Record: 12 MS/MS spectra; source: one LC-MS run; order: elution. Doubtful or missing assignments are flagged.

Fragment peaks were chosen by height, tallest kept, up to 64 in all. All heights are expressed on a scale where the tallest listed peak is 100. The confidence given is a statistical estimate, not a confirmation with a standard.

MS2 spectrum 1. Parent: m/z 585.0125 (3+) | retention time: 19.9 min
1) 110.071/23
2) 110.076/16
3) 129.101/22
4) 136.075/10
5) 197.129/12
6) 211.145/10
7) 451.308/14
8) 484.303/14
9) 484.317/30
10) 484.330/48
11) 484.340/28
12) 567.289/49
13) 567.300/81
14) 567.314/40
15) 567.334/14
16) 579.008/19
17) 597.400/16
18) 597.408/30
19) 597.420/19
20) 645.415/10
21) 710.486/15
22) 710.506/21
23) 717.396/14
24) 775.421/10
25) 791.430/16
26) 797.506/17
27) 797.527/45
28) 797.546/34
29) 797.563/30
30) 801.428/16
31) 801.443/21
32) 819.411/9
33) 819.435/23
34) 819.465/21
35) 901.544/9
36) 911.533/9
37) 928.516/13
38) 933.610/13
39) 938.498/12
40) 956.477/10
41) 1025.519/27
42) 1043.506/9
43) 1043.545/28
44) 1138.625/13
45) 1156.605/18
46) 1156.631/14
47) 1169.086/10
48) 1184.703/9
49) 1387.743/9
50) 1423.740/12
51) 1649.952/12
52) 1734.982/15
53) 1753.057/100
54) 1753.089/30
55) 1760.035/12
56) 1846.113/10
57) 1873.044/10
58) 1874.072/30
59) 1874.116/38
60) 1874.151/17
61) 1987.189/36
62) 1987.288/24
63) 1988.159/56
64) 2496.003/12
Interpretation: TPTRIYSHSLLPVLR [good]
Mods: none
Share of listed intensity explained: 26%
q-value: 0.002
Explained peaks: 110.071 is immonium H, 136.075 is immonium Y, 484.330 is y4, 579.008 is parent-H2O+++, 597.408 is y5, 710.486 is y6, 791.430 is a7, 797.527 is y7, 801.428 is b7-H2O, 819.435 is b7, 938.498 is b8-H2O, 956.477 is b8, 1025.519 is b9-H2O, 1043.545 is b9, 1138.625 is b10-H2O, 1156.605 is b10, 1184.703 is y10

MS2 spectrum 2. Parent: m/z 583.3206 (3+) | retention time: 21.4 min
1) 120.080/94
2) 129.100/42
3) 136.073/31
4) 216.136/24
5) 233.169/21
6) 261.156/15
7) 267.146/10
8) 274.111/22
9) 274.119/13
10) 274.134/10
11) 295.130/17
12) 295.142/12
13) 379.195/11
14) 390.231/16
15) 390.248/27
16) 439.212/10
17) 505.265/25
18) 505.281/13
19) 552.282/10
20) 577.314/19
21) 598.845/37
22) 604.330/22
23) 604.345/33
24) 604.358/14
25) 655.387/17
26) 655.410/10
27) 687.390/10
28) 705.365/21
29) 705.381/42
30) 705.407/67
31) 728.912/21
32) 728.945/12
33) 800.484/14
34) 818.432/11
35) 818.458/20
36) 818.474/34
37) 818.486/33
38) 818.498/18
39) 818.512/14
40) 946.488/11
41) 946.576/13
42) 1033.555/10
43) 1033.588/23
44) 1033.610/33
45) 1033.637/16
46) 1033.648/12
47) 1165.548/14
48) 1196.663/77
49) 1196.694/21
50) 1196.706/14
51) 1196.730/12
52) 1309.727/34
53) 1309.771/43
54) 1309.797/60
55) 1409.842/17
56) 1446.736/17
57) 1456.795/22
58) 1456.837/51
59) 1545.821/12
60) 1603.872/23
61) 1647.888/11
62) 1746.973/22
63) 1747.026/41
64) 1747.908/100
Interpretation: GSFFLYSKLTVDKSR [firm]
Mods: none
Share of listed intensity explained: 41%
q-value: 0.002
Explained peaks: 120.080 is immonium F, 136.073 is immonium Y, 274.119 is b3-H2O, 379.195 is internal YSK, 390.248 is y3, 439.212 is b4, 505.265 is y4, 552.282 is b5, 577.314 is parent-H2O+++, 598.845 is y10++, 604.345 is y5, 655.387 is y11++, 687.390 is y6-H2O, 705.381 is y6, 728.912 is y12++, 800.484 is y7-H2O, 818.474 is y7, 946.576 is y8, 1033.610 is y9, 1196.663 is y10, 1309.727 is y11, 1456.795 is y12, 1603.872 is y13

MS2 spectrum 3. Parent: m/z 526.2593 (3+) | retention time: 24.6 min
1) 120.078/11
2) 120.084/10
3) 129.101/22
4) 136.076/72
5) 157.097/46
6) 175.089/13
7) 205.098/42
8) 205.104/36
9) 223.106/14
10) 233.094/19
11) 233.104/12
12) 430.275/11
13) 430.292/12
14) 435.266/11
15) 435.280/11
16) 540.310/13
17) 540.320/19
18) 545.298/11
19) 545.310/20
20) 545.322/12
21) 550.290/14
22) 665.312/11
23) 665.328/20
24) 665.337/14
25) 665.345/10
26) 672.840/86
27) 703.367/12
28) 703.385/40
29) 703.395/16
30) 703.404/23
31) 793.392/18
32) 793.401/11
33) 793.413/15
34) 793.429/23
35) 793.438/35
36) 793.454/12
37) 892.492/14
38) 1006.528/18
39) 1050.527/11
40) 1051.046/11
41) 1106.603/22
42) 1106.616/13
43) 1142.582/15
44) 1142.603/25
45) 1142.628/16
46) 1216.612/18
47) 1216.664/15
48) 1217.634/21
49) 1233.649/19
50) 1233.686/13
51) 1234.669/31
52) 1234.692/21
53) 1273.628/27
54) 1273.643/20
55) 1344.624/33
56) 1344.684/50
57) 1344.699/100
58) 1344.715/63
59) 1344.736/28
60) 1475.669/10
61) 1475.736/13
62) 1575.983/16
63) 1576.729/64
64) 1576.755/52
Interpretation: TMAMSYVKDDIFR [firm]
Mods: none
Share of listed intensity explained: 30%
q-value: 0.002
Explained peaks: 120.078 is immonium F, 136.076 is immonium Y, 205.098 is a2, 233.094 is b2, 435.266 is y3, 550.290 is y4, 665.328 is y5, 672.840 is y11++, 793.413 is y6, 892.492 is y7, 1142.582 is y9, 1273.628 is y10, 1344.684 is y11, 1475.669 is y12, 1576.755 is parent

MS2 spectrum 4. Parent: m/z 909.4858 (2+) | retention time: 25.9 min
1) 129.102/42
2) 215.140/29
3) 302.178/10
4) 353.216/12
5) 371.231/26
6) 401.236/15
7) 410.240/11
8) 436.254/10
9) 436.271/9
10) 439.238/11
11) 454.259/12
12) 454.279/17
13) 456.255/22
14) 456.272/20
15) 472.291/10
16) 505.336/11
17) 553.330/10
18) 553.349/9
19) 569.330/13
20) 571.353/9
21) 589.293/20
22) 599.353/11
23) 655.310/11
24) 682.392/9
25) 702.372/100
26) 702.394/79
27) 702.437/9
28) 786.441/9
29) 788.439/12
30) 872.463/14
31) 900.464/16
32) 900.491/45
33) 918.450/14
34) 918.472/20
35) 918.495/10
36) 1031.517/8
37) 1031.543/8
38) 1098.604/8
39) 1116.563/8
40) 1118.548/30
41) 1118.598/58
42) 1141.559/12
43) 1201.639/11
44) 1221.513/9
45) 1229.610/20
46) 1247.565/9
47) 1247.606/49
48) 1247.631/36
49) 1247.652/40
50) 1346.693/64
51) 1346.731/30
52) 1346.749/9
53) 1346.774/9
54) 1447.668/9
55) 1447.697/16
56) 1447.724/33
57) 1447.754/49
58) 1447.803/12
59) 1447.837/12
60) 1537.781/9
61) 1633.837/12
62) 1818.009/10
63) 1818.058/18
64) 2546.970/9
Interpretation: EIKTVESITDIRADID [firm]
Mods: none
Share of listed intensity explained: 45%
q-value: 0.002
Explained peaks: 215.140 is a2, 353.216 is b3-H2O, 371.231 is b3, 454.259 is b4-H2O, 456.255 is internal DIRA, 472.291 is b4, 553.330 is b5-H2O, 571.353 is b5, 589.293 is y5, 682.392 is b6-H2O, 702.372 is y6, 786.441 is b14++, 788.439 is y14++, 900.464 is parent-H2O++, 900.491 is b8, 918.450 is y8, 1031.543 is y9, 1098.604 is b10-H2O, 1116.563 is b10, 1118.548 is y10, 1229.610 is y11-H2O, 1247.606 is y11, 1346.693 is y12, 1447.724 is y13

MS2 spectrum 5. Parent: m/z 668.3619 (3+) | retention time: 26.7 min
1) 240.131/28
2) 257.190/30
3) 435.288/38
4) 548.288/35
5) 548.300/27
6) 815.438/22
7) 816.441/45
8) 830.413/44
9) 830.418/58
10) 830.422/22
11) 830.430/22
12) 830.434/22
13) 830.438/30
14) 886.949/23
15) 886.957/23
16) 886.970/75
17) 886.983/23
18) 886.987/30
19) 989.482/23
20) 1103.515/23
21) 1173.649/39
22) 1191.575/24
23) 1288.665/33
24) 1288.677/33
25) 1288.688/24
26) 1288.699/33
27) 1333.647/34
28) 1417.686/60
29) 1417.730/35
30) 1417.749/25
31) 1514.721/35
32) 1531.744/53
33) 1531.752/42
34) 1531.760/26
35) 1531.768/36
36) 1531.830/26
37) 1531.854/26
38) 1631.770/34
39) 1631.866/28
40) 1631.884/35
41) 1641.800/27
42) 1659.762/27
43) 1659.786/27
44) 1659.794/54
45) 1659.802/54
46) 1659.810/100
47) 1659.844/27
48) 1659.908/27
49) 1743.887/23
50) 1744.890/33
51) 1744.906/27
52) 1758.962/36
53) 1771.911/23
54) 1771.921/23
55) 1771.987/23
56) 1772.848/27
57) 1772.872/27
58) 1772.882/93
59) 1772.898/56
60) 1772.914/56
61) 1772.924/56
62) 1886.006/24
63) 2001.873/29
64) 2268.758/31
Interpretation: LYRDIRDIQDENQLLV [firm]
Mods: none
Share of listed intensity explained: 25%
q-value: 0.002
Explained peaks: 548.288 is b4, 830.413 is b13++, 830.422 is y7, 886.949 is b14++, 1173.649 is b9, 1288.665 is b10, 1417.686 is b11, 1514.721 is b12-NH3, 1531.752 is b12, 1641.800 is b13-H2O, 1659.810 is b13, 1744.906 is a14, 1772.898 is b14, 1886.006 is b15

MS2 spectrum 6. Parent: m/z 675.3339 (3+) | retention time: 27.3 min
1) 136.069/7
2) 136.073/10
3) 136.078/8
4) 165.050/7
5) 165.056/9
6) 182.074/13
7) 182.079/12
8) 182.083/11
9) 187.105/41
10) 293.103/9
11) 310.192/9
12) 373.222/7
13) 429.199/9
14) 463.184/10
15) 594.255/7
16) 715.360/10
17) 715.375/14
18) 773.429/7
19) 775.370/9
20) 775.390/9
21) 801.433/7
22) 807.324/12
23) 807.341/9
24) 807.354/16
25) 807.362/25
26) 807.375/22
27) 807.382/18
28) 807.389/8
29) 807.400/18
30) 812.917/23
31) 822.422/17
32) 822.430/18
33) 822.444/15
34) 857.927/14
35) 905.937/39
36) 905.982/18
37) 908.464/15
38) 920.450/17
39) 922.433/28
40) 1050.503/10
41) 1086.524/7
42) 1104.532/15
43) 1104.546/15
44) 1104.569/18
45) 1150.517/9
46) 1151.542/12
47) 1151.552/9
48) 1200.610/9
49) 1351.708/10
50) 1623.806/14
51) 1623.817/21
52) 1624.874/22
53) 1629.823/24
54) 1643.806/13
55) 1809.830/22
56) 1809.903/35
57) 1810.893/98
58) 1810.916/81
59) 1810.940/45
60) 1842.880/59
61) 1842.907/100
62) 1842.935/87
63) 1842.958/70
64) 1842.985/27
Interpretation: DVGEFRAVTELGRPDAEY [good]
Mods: none
Share of listed intensity explained: 25%
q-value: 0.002
Explained peaks: 136.078 is immonium Y, 182.083 is y1, 187.105 is a2, 293.103 is y2-H2O, 429.199 is b8-NH3++, 594.255 is y5, 775.370 is b7, 807.362 is y7, 812.917 is b15-H2O++, 920.450 is y8, 1086.524 is b10-H2O, 1104.532 is b10, 1150.517 is y10, 1200.610 is b11-NH3, 1623.817 is y14, 1809.903 is y16, 1842.907 is b17

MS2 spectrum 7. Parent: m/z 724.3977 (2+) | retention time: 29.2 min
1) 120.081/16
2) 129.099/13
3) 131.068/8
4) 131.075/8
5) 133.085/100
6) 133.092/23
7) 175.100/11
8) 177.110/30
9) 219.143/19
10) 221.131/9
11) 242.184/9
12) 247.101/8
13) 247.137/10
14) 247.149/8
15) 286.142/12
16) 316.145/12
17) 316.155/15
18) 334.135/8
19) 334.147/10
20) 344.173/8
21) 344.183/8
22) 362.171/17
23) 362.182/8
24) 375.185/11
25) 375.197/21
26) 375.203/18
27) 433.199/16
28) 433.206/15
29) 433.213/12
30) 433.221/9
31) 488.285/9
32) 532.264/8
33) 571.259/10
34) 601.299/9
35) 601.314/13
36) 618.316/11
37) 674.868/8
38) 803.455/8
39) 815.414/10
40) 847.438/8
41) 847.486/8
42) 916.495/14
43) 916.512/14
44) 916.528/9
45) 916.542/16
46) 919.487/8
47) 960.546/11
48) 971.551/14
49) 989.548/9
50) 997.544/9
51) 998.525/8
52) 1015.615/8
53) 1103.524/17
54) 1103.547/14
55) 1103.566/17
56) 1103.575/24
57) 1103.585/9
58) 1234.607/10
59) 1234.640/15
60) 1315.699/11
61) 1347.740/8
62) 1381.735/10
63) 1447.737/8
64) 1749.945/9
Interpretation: VFDAVTDVIIKNN [firm]
Mods: none
Share of listed intensity explained: 29%
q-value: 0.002
Explained peaks: 120.081 is immonium F, 219.143 is a2, 247.101 is y2, 247.149 is b2, 286.142 is internal DAV, 316.155 is internal VTD, 334.135 is internal FDA, 344.173 is b3-H2O, 362.171 is b3, 375.197 is y3, 433.206 is b4, 488.285 is y4, 532.264 is b5, 601.314 is y11++, 674.868 is y12++, 847.438 is b8, 916.512 is y8, 997.544 is y9-H2O, 998.525 is y9-NH3, 1015.615 is y9, 1315.699 is b12

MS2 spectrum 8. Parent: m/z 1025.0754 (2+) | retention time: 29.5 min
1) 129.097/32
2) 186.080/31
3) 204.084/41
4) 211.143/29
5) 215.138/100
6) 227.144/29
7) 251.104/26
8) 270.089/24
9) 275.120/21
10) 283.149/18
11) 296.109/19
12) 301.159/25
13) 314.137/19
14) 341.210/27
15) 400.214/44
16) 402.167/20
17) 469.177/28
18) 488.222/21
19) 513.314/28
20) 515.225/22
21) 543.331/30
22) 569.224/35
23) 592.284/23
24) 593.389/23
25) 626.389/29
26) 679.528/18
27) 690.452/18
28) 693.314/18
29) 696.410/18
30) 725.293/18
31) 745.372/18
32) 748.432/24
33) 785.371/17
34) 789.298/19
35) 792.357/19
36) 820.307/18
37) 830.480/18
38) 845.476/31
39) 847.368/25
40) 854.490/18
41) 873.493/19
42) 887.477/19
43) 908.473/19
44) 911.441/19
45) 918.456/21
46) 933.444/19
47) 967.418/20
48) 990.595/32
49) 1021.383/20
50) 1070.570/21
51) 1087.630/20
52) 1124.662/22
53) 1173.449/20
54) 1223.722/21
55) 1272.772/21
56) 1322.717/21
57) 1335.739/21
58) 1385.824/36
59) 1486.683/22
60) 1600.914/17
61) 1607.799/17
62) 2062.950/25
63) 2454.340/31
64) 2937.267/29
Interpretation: TAQVIILNHPGQISAGYAPV [good]
Mods: none
Share of listed intensity explained: 26%
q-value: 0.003
Explained peaks: 215.138 is y2, 283.149 is b3-H2O, 301.159 is b3, 400.214 is b4, 513.314 is b5, 626.389 is b6, 873.493 is b17-H2O++, 887.477 is y9-H2O, 990.595 is b9, 1087.630 is b10, 1272.772 is b12, 1385.824 is b13, 1600.914 is b16

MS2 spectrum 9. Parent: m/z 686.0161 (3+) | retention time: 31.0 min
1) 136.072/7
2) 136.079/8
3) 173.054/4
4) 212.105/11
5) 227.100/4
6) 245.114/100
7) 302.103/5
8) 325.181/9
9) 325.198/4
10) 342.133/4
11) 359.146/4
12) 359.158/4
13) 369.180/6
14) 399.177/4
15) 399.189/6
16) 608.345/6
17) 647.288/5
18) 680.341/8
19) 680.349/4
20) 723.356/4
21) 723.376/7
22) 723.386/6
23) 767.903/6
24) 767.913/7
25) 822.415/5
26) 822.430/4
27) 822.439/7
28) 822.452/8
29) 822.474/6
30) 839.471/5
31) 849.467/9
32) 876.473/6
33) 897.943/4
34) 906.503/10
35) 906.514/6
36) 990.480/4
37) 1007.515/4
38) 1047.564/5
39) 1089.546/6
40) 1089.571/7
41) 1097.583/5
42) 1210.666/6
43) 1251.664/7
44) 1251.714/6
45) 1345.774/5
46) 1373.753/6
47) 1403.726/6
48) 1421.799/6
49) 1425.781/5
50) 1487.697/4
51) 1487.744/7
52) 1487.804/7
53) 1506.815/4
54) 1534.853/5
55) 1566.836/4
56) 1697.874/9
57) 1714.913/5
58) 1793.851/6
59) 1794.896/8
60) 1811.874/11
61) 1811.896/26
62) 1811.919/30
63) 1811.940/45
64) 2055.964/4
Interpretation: LPNPSVDVKGIGDELYNPE [good]
Mods: none
Share of listed intensity explained: 46%
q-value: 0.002
Explained peaks: 173.054 is internal GD, 212.105 is internal PN, 227.100 is y2-H2O, 245.114 is y2, 302.103 is internal GDE, 325.181 is b3, 342.133 is y3-NH3, 359.158 is y3, 399.189 is internal PSVD, 608.345 is b6, 680.341 is parent-NH3+++, 723.376 is b7, 767.913 is b15++, 822.439 is b8, 849.467 is b16++, 897.943 is b17-NH3++, 1403.726 is b14-H2O, 1506.815 is a15, 1534.853 is b15, 1697.874 is b16, 1794.896 is b17-NH3, 1811.919 is b17

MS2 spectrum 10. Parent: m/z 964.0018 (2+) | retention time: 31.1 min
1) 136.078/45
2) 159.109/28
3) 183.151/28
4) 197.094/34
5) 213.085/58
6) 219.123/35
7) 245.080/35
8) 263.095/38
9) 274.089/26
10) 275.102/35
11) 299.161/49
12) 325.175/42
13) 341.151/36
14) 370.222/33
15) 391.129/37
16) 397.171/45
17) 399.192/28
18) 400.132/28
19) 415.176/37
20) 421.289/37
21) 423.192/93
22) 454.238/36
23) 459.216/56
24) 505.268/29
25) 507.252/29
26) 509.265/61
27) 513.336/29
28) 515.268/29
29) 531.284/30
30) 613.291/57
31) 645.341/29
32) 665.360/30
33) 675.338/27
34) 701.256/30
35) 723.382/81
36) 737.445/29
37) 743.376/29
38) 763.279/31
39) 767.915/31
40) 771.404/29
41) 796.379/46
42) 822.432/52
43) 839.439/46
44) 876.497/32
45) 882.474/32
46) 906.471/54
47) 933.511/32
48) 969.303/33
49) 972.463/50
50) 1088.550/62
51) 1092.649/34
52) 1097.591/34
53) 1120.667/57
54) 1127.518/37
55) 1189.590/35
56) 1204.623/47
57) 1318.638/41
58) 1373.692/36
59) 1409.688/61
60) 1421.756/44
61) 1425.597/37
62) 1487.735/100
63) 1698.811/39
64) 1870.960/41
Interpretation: LPNPSVDVKGIGDELYNP [good]
Mods: none
Share of listed intensity explained: 34%
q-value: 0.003
Explained peaks: 136.078 is immonium Y, 183.151 is a2, 213.085 is y2-NH3, 325.175 is b3, 399.192 is internal PSVD, 509.265 is b5, 723.382 is b7, 767.915 is b15++, 822.432 is b8, 906.471 is b17++, 933.511 is b9-NH3, 1088.550 is y10-NH3, 1092.649 is a11, 1120.667 is b11, 1204.623 is y11, 1421.756 is b14, 1487.735 is y14-H2O, 1698.811 is y16-H2O

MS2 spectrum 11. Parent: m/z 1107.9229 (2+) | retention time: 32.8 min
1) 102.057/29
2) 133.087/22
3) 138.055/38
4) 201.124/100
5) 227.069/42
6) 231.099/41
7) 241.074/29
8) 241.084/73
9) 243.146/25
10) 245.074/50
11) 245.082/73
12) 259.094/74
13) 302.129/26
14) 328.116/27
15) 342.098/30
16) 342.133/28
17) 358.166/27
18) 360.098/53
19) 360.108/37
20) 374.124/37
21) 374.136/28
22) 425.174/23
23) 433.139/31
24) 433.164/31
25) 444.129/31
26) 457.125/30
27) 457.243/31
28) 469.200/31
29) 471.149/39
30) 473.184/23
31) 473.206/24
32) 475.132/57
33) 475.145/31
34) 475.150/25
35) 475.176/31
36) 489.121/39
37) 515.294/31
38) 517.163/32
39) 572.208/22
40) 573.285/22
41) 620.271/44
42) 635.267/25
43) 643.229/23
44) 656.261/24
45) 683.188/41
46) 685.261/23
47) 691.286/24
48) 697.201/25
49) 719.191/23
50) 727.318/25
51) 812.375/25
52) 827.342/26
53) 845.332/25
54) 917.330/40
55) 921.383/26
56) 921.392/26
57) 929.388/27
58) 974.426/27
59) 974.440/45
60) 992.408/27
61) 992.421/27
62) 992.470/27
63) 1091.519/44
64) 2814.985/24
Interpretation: DLEDFTEAAVDEDDEDEEE [good]
Mods: none
Share of listed intensity explained: 19%
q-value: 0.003
Explained peaks: 102.057 is immonium E, 201.124 is a2, 259.094 is y2-H2O, 358.166 is b3, 473.184 is b4, 620.271 is b5, 921.383 is b8, 974.426 is b9-H2O, 992.421 is b9, 1091.519 is b10

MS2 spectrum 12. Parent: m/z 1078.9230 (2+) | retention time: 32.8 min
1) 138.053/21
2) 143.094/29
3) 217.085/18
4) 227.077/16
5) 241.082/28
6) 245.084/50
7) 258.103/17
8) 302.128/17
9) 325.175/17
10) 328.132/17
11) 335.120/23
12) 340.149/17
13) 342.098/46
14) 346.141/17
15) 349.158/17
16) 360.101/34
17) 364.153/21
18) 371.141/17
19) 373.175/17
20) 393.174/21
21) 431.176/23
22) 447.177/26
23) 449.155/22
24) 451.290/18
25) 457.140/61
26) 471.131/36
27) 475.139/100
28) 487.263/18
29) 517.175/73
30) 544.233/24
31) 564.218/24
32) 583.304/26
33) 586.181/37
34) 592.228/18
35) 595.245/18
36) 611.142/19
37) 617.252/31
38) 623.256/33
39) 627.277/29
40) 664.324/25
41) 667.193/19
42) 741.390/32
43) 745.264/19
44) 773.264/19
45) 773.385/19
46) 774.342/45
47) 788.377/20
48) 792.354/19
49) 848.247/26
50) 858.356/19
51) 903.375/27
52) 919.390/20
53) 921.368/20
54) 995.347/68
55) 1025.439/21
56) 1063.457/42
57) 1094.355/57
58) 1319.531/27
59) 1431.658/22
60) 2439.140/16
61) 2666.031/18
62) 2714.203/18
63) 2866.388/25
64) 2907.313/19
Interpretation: ADLEDFTEAAVDEDDEDEE [tentative]
Explained peaks: 544.233 is b5, 774.342 is b7-H2O, 792.354 is b7, 903.375 is b8-H2O, 921.368 is b8, 1063.457 is b10, 1094.355 is y9

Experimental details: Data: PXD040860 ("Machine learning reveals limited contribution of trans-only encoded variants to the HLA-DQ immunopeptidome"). The sample was prepared from Homo sapiens. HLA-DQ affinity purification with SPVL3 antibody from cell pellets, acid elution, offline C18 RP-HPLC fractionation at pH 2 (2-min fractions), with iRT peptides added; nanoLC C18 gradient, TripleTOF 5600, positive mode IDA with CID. Conditions of this sample: run type: fraction series; strain: IHW09063; material: HLA-homozygous B lymphoblastoid cells; medium: RPMI with 15% fetal bovine serum and sodium pyruvate; extract: HLA-DQ-bound peptides (SPVL3 antibody affinity eluate); fraction: RP-HPLC fraction 22. Peptides analyzed as is, no protease digest. Run on TripleTOF 5600.